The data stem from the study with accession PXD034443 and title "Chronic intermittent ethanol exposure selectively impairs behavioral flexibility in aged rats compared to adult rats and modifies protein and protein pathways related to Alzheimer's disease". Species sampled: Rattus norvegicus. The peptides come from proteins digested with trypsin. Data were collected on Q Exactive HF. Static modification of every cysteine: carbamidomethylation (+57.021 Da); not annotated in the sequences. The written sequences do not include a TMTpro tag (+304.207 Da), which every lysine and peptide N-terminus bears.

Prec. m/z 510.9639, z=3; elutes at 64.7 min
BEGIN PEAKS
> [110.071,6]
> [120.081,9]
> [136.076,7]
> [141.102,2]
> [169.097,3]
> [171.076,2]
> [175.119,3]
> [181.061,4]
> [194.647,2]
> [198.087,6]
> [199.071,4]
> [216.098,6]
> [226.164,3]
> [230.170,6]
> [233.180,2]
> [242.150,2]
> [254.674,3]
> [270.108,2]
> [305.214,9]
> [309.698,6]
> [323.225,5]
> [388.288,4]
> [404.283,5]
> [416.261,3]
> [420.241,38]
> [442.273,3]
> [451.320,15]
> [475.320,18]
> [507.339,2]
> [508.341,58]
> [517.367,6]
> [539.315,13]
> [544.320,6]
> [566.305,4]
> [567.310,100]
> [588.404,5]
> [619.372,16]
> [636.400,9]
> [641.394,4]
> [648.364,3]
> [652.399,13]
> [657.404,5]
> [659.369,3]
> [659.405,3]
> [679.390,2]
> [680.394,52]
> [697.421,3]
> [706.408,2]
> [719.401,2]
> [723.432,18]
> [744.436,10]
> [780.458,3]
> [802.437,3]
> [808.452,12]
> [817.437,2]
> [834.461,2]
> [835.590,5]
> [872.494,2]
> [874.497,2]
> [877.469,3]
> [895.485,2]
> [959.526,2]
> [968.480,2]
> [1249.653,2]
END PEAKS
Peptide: DFLQSQGK [0.99]
Modified residues: only the fixed ones; Calculated mass: 1529.8699 Da; Matched intensity: 71%; Bond coverage: 7 of 7; Source protein: Aminopeptidase B (Rnpep, O09175); Residues the ladder does not order: none
Ions assigned: {"567.310": "b(2)", "508.341": "y(2)", "680.394": "b(3)", "420.241": "b(1)", "723.432": "y(4)", "619.372": "y(3)-17", "451.320": "y(1)", "539.315": "a(2)", "652.399": "a(3)", "808.452": "b(4)", "636.400": "y(3)", "305.214": "intact tag", "120.081": "imm(F)", "216.098": "internal QS", "198.087": "internal QS-18", "780.458": "a(4)", "877.469": "b(5)-18", "226.164": "y(1)(2+)", "254.674": "y(2)(2+)", "706.408": "y(4)-17", "834.461": "y(5)-17", "895.485": "b(5)", "242.150": "internal LQ"}